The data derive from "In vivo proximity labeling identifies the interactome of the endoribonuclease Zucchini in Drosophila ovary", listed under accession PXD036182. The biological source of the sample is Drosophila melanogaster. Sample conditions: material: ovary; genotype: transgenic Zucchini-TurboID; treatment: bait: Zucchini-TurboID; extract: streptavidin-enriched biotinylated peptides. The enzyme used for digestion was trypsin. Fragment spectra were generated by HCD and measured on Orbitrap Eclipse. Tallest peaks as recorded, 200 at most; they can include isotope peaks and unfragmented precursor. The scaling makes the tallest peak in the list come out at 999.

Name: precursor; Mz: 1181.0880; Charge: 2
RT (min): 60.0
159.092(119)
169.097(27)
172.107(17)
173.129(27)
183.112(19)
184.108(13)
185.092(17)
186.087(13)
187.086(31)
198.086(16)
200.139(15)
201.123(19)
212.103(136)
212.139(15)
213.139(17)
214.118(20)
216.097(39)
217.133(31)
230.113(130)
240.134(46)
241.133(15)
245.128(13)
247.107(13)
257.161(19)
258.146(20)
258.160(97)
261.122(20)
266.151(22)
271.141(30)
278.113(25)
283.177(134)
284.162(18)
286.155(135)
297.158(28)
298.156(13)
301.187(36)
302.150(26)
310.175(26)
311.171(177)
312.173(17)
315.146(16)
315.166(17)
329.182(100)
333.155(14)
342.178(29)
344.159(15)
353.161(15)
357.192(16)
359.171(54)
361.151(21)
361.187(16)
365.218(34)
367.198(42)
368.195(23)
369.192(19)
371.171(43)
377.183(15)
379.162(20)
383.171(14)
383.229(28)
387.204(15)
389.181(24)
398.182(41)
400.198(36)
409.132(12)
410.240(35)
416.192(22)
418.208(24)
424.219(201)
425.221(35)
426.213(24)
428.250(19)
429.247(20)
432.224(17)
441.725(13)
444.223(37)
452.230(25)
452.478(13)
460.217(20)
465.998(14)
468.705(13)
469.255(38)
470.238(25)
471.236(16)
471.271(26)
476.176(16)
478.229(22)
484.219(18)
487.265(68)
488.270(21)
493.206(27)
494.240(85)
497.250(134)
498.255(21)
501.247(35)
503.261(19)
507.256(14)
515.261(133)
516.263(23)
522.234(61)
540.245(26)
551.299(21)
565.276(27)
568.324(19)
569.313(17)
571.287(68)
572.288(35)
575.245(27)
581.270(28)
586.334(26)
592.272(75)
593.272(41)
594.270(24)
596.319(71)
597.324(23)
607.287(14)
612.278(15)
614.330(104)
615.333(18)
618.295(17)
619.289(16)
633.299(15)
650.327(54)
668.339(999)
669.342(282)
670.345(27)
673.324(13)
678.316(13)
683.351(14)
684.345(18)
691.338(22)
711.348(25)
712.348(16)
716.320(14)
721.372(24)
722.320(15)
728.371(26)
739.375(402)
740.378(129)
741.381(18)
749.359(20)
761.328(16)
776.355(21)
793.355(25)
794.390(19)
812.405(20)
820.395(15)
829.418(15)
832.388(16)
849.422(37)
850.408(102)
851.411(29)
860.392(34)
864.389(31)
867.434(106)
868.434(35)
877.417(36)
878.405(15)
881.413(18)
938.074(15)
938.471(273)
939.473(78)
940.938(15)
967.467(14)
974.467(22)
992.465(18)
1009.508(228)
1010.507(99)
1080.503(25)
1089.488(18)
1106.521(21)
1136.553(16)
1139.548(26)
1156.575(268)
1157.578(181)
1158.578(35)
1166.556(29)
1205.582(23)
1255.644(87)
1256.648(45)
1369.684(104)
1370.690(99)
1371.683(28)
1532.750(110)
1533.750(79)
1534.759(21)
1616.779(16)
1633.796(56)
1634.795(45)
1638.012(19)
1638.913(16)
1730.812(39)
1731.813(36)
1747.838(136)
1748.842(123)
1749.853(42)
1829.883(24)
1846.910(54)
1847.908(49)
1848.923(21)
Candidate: AGTVWVNTYNVFAAQAPFGGYK
Confidence: near certain, 99%
Modifications: none
Formula: C112H157N27O30
Share of listed intensity explained: 78%
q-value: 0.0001
Source protein: aldehyde dehydrogenase (NAD(+)) (Aldh, A9J7N9)
Protein positions: 468-489
Neutral mass: 2360.161 Da
Stretches of unproven order: A1-T3, Y21-K22
Fragment annotation:
m/z 310.175: y2
m/z 367.198: y3
m/z 424.219: y4
m/z 571.287: y5
m/z 668.339: y6
m/z 739.375: y7
m/z 867.434: y8
m/z 938.471: y9
m/z 1009.508: y10
m/z 1156.575: y11
m/z 1255.644: y12
m/z 1369.684: y13
m/z 1532.750: y14
m/z 1633.796: y15
m/z 1747.838: y16
m/z 1846.910: y17
m/z 230.113: b3
m/z 329.182: b4
m/z 515.261: b5
m/z 614.330: b6
m/z 728.371: b7
m/z 829.418: b8
m/z 1106.521: b10
m/z 1205.582: b11
m/z 850.408: y8-NH3
m/z 1139.548: y11-NH3
m/z 1616.779: y15-NH3
m/z 1730.812: y16-NH3
m/z 1829.883: y17-NH3
m/z 1136.553: y21-H2O++
m/z 212.103: b3-H2O
m/z 311.171: b4-H2O
m/z 497.250: b5-H2O
m/z 596.319: b6-H2O
m/z 711.348: b7-NH3
m/z 974.467: b9-H2O
m/z 1089.488: b10-NH3
m/z 301.187: a4
m/z 487.265: a5
m/z 586.334: a6
m/z 169.097: int AP
m/z 173.129: int TV-CO
m/z 183.112: int TV-H2O
m/z 198.086: int NT-H2O
m/z 201.123: int TV
m/z 214.118: int VN
m/z 216.097: int NT
m/z 217.133: int PF-CO
m/z 240.134: int GTV-H2O
m/z 245.128: int PF
m/z 258.146: int GTV
m/z 258.160: int VW-CO
m/z 271.141: int AAQ
m/z 278.113: int YN
m/z 286.155: int VW
m/z 297.158: int QAP
m/z 302.150: int PFG
m/z 315.166: int VNT
m/z 342.178: int AAQA
m/z 359.171: int PFGG
m/z 361.151: int NTY-H2O
m/z 361.187: int NVF
m/z 368.195: int AQAP
m/z 369.192: int TVW-H2O
m/z 377.183: int YNV
m/z 379.162: int NTY
m/z 387.204: int TVW
m/z 400.198: int WVN
m/z 418.208: int FAAQ
m/z 432.224: int NVFA
m/z 444.223: int GTVW
m/z 478.229: int VNTY
m/z 493.206: int NTYN
m/z 501.247: int WVNT
m/z 522.234: int PFGGY
m/z 159.092: W immonium
m/z 312.173: b4-H2O isotope
m/z 425.221: y4 isotope
m/z 488.270: a5 isotope
m/z 498.255: b5-H2O isotope
m/z 516.263: b5 isotope
m/z 572.288: y5 isotope
m/z 597.324: b6-H2O isotope
m/z 615.333: b6 isotope
m/z 669.342: y6 isotope
m/z 670.345: y6 2nd isotope
m/z 712.348: b7-NH3 isotope
m/z 740.378: y7 isotope
m/z 741.381: y7 2nd isotope
m/z 851.411: y8-NH3 isotope
m/z 868.434: y8 isotope
m/z 939.473: y9 isotope
m/z 1010.507: y10 isotope
m/z 1157.578: y11 isotope
m/z 1158.578: y11 2nd isotope
m/z 1256.648: y12 isotope
m/z 1370.690: y13 isotope
m/z 1371.683: y13 2nd isotope
m/z 1533.750: y14 isotope
m/z 1534.759: y14 2nd isotope
m/z 1634.795: y15 isotope
m/z 1731.813: y16-NH3 isotope
m/z 1748.842: y16 isotope
m/z 1749.853: y16 2nd isotope
m/z 1847.908: y17 isotope
m/z 1848.923: y17 2nd isotope